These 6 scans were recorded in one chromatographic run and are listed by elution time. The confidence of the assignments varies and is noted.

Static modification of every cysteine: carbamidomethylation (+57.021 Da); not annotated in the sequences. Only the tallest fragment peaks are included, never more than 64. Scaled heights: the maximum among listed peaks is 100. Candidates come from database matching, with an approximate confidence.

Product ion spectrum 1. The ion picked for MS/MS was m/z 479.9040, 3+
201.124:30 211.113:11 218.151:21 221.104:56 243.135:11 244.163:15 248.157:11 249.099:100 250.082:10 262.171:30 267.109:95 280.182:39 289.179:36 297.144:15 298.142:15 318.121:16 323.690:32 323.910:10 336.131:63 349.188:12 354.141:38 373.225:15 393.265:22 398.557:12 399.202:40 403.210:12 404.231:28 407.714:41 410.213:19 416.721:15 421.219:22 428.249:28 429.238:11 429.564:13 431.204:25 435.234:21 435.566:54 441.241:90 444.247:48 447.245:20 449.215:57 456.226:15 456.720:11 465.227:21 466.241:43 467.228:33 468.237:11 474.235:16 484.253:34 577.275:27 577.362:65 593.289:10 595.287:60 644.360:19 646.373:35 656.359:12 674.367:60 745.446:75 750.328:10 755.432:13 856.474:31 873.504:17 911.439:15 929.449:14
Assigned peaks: [(201.124, "int(SL)"), (243.135, "int(LE)"), (249.099, "b2-H2O"), (262.171, "y2-H2O"), (267.109, "b2"), (280.182, "y2"), (289.179, "y5^2"), (298.142, "b5^2"), (323.690, "y6-H3PO4^2"), (336.131, "b3-H2O"), (354.141, "b3"), (373.225, "y7-H3PO4^2"), (393.265, "y3"), (428.249, "int(SLQV)"), (447.245, "p-H3PO4^3"), (449.215, "b4-H2O"), (466.241, "int(HSLQ)"), (467.228, "b4"), (474.235, "p-NH3^3"), (577.275, "b5-H2O"), (595.287, "b5"), (646.373, "y6-H3PO4"), (745.446, "y7-H3PO4"), (873.504, "y8-H3PO4")]
Sequence: EHSLQVS[Phospho]PSLEK[Label:2H(4)] [very strong]
Modified residues: phosphorylation on S7 and a SILAC label on K12; Theoretical neutral mass: 1436.6850 Da; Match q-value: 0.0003; Measured neutral mass: 1436.690 Da

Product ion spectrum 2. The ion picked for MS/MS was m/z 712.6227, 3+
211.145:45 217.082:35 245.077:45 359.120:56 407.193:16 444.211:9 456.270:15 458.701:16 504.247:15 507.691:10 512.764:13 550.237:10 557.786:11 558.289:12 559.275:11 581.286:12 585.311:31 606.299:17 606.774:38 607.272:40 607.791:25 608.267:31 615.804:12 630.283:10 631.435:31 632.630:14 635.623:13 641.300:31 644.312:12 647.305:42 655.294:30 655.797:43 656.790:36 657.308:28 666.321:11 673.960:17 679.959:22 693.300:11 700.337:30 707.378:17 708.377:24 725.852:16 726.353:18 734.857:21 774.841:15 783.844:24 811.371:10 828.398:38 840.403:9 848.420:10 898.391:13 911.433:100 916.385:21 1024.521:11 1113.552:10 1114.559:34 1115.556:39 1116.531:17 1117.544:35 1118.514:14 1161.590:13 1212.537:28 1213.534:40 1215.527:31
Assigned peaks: [(217.082, "a2"), (245.077, "b2"), (359.120, "b3"), (456.270, "y3"), (458.701, "b8-H3PO4^2"), (507.691, "b8^2"), (512.764, "y8-H3PO4^2"), (581.286, "y9-H3PO4^2"), (585.311, "y4"), (630.283, "y9^2"), (679.959, "p-H3PO4^3"), (700.337, "y5"), (783.844, "y12-H3PO4^2"), (811.371, "y6-NH3"), (828.398, "y6"), (911.433, "y7-H3PO4"), (916.385, "b8-H3PO4"), (1024.521, "y8-H3PO4"), (1161.590, "y9-H3PO4")]
Sequence: DENIHTS[Phospho]HIT[Phospho]QDEFQR[Label:13C(6)] [weak]; or DENIHT[Phospho]SHIT[Phospho]QDEFQR[Label:13C(6)] [weak]
Same sequence; the site is what is uncertain.
Measured neutral mass: 2134.846 Da

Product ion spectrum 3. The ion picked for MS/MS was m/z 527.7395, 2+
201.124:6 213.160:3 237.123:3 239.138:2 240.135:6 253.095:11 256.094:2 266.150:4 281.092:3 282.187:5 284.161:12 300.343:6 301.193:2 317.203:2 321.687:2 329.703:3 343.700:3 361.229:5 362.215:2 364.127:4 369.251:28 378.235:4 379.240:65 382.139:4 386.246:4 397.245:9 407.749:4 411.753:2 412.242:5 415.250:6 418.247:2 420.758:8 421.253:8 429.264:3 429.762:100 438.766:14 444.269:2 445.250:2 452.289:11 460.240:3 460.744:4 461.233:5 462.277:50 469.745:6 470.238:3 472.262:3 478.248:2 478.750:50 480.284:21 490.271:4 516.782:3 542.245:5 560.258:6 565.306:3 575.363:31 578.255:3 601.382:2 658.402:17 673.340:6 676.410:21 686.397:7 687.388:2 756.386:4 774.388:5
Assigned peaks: [(253.095, "a2"), (281.092, "b2"), (282.187, "y2"), (284.161, "b3-H3PO4"), (361.229, "y3-H2O"), (362.215, "y3-NH3"), (364.127, "b3-H2O"), (379.240, "y3"), (382.139, "b3"), (397.245, "b4-H3PO4"), (462.277, "y4-H3PO4"), (478.750, "p-H3PO4^2"), (542.245, "y4-H2O"), (560.258, "y4"), (575.363, "y5-H3PO4"), (578.255, "b5-H3PO4"), (673.340, "y5"), (676.410, "y6-H3PO4"), (756.386, "y6-H2O"), (774.388, "y6")]
Sequence: S[Phospho]LTLT[Phospho]PTR[Label:13C(6)] [very strong]
Modified residues: phosphorylation on S1, phosphorylation on T5 and a heavy SILAC label on R8; Theoretical neutral mass: 1053.4604 Da; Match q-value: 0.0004; Measured neutral mass: 1053.464 Da

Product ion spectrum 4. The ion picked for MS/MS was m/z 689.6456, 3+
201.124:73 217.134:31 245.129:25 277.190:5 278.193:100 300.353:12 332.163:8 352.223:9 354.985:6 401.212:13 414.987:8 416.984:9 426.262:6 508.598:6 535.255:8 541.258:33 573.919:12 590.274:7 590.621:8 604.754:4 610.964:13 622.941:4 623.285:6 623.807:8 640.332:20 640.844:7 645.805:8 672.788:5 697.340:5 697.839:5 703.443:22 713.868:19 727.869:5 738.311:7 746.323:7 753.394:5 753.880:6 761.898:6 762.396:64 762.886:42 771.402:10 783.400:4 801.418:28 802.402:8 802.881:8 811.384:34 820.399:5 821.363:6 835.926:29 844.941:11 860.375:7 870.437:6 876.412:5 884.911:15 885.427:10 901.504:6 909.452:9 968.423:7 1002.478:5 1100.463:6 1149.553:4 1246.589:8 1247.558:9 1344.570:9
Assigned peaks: [(201.124, "b2"), (217.134, "int(FP-CO)"), (245.129, "int(FP)"), (278.193, "y2"), (332.163, "int(PFS)"), (352.223, "y6-H3PO4^2"), (401.212, "y6^2"), (573.919, "y13^3"), (604.754, "y9-NH3^2"), (622.941, "y14^3"), (623.285, "int(PFSYQ)"), (645.805, "y10-H3PO4^2"), (703.443, "y6-H3PO4"), (738.311, "y11^2"), (762.886, "b13-H3PO4^2"), (801.418, "y6"), (811.384, "y13-H3PO4^2"), (860.375, "y13^2"), (870.437, "y7-H3PO4"), (884.911, "y14-H3PO4^2"), (968.423, "y7")]
Sequence: TVFPFSYQES[Phospho]PPR[Label:13C(6)]S[Phospho]PR[Label:13C(6)] [very strong]
Modified residues: phosphorylation on S10, a heavy SILAC label on R13, phosphorylation on S14 and a heavy SILAC label on R16; Theoretical neutral mass: 2065.9103 Da; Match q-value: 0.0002; Measured neutral mass: 2065.915 Da

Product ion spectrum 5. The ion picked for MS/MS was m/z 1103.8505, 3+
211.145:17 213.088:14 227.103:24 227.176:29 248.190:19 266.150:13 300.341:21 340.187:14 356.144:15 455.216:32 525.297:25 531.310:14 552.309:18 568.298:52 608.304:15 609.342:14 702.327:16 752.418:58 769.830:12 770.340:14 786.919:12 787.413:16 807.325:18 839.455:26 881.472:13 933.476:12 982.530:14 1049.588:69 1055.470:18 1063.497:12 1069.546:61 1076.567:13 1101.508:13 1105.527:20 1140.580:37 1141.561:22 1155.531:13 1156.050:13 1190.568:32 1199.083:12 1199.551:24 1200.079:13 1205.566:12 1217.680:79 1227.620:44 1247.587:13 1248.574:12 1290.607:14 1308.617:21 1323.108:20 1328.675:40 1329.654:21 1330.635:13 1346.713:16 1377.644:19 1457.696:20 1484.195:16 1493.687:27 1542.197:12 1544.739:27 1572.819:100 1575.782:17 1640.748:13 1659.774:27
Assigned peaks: [(227.176, "b2"), (266.150, "int(PAP)"), (340.187, "int(LPE)"), (356.144, "int(PEE)"), (525.297, "y9^2"), (552.309, "y10-NH3^2"), (609.342, "y11^2"), (702.327, "b7"), (752.418, "y6"), (786.919, "y14^2"), (839.455, "y7"), (1049.588, "y9"), (1199.083, "y22-H3PO4^2"), (1217.680, "y11"), (1346.713, "y12"), (1377.644, "y25-H3PO4^2"), (1542.197, "y28^2"), (1572.819, "y14")]
Sequence: LLGSSEDLSS[Phospho]DSESHLPEEPAPLSPQQAFR[Label:13C(6)] [very weak]; or LLGSSEDLSSDSES[Phospho]HLPEEPAPLSPQQAFR[Label:13C(6)] [very weak]; or LLGSSEDLS[Phospho]SDSESHLPEEPAPLSPQQAFR[Label:13C(6)] [very weak]; or LLGSSEDLSSDS[Phospho]ESHLPEEPAPLSPQQAFR[Label:13C(6)] [very weak]
Same sequence; the site is what is uncertain.
Measured neutral mass: 3308.530 Da

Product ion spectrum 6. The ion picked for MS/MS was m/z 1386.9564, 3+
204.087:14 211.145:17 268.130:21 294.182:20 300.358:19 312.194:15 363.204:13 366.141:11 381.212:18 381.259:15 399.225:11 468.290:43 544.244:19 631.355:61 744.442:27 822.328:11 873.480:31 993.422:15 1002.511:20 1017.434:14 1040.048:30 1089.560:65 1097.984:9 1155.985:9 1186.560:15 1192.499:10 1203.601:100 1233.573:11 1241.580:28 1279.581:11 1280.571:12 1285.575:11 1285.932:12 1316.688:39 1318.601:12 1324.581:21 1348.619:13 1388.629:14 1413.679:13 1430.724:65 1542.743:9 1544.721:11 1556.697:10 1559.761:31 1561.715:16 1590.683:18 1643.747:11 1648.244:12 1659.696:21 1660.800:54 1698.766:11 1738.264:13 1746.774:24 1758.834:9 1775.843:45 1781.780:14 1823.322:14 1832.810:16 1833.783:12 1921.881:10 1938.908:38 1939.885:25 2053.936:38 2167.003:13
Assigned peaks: [(211.145, "int(PL)"), (268.130, "b3-H2O"), (294.182, "int(PLT-H2O)"), (312.194, "int(PLT)"), (381.212, "b4-H2O"), (381.259, "y3"), (399.225, "b4"), (468.290, "y4"), (544.244, "int(PSMLD)"), (631.355, "y5"), (744.442, "y6"), (873.480, "y7"), (1002.511, "y8"), (1089.560, "y9"), (1186.560, "y10-NH3"), (1192.499, "b22^2"), (1203.601, "y10"), (1241.580, "y21^2"), (1316.688, "y11"), (1413.679, "y12-NH3"), (1430.724, "y12"), (1542.743, "y13-NH3"), (1559.761, "y13"), (1590.683, "b15"), (1659.696, "b16-H2O"), (1660.800, "y14"), (1738.264, "y31-NH3^2"), (1746.774, "y31^2"), (1758.834, "y15-NH3"), (1775.843, "y15"), (1921.881, "y16-NH3"), (1938.908, "y16"), (2053.936, "y17"), (2167.003, "y18")]
Sequence: TSPLTS[Phospho]PTNCSHGGLSPSMLDYDTENLNSEEIYSSLR[Label:13C(6)] [weak]; or TSPLTSPTNCS[Phospho]HGGLSPSMLDYDTENLNSEEIYSSLR[Label:13C(6)] [very weak]; or TSPLTSPTNCSHGGLS[Phospho]PSMLDYDTENLNSEEIYSSLR[Label:13C(6)] [very weak]; or TS[Phospho]PLTSPTNCSHGGLSPSMLDYDTENLNSEEIYSSLR[Label:13C(6)] [very weak]
Same sequence; the site is what is uncertain.
Measured neutral mass: 4157.847 Da

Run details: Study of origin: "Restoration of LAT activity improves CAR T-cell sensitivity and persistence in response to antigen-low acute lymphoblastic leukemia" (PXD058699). The analysed material came from Homo sapiens. Sample details: strain: Jurkat (CD22BBz CAR clone) co-incubated with NALM6; material: cells; time: 15 min co-incubation; extract: phosphopeptides (TiO2 and Fe-NTA enrichment); fraction: high pH fraction 11. The digestion used trypsin. Recorded with HCD fragmentation (instrument: Q Exactive HF-X).